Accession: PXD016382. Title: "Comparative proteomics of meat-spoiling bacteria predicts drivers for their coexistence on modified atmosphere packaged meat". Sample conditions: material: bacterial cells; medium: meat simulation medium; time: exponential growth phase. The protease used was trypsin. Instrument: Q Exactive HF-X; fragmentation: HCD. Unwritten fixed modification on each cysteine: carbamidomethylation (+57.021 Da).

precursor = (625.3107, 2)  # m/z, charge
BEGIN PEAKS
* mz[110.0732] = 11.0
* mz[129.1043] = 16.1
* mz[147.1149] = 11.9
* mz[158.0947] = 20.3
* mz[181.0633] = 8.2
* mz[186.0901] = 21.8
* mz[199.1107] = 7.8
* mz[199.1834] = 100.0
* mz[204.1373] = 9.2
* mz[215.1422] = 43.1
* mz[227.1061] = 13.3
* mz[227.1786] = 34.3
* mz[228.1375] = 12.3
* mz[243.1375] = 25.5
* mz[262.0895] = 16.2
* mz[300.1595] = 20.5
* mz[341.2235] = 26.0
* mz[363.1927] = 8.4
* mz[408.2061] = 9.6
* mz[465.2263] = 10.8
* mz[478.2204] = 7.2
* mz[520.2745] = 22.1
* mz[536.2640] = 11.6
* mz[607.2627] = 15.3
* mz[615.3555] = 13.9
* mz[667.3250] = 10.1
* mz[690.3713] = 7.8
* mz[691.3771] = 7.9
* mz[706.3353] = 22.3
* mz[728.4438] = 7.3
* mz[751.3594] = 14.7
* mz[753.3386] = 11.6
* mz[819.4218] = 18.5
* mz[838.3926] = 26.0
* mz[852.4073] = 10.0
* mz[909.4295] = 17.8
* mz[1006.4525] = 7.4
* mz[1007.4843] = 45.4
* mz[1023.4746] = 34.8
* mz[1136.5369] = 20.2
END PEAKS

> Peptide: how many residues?
Residues: 11.

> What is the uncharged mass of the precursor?
Mass (neutral) 1248.607 Da, computed as (m/z − 1.00728) × 2.

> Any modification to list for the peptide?
None.

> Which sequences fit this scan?
1. IEGMLVEDSEK (confidence 99%)

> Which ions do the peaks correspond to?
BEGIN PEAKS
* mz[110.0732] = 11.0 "n/a"
* mz[129.1043] = 16.1 "y_1-H2O"
* mz[147.1149] = 11.9 "y_1"
* mz[158.0947] = 20.3 "n/a"
* mz[181.0633] = 8.2 "n/a"
* mz[186.0901] = 21.8 "n/a"
* mz[199.1107] = 7.8 "n/a"
* mz[199.1834] = 100.0 "n/a"
* mz[204.1373] = 9.2 "n/a"
* mz[215.1422] = 43.1 "a_2"
* mz[227.1061] = 13.3 "n/a"
* mz[227.1786] = 34.3 "n/a"
* mz[228.1375] = 12.3 "n/a"
* mz[243.1375] = 25.5 "b_2"
* mz[262.0895] = 16.2 "n/a"
* mz[300.1595] = 20.5 "b_3"
* mz[341.2235] = 26.0 "n/a"
* mz[363.1927] = 8.4 "y_3"
* mz[408.2061] = 9.6 "n/a"
* mz[465.2263] = 10.8 "n/a"
* mz[478.2204] = 7.2 "y_4"
* mz[520.2745] = 22.1 "n/a"
* mz[536.2640] = 11.6 "n/a"
* mz[607.2627] = 15.3 "y_5"
* mz[615.3555] = 13.9 "n/a"
* mz[667.3250] = 10.1 "n/a"
* mz[690.3713] = 7.8 "n/a"
* mz[691.3771] = 7.9 "n/a"
* mz[706.3353] = 22.3 "y_6"
* mz[728.4438] = 7.3 "n/a"
* mz[751.3594] = 14.7 "n/a"
* mz[753.3386] = 11.6 "n/a"
* mz[819.4218] = 18.5 "y_7"
* mz[838.3926] = 26.0 "n/a"
* mz[852.4073] = 10.0 "n/a"
* mz[909.4295] = 17.8 "n/a"
* mz[1006.4525] = 7.4 "n/a"
* mz[1007.4843] = 45.4 "y_9"
* mz[1023.4746] = 34.8 "n/a"
* mz[1136.5369] = 20.2 "y_10"
END PEAKS

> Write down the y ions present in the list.
y1, y3, y4, y5, y6, y7, y9 and y10.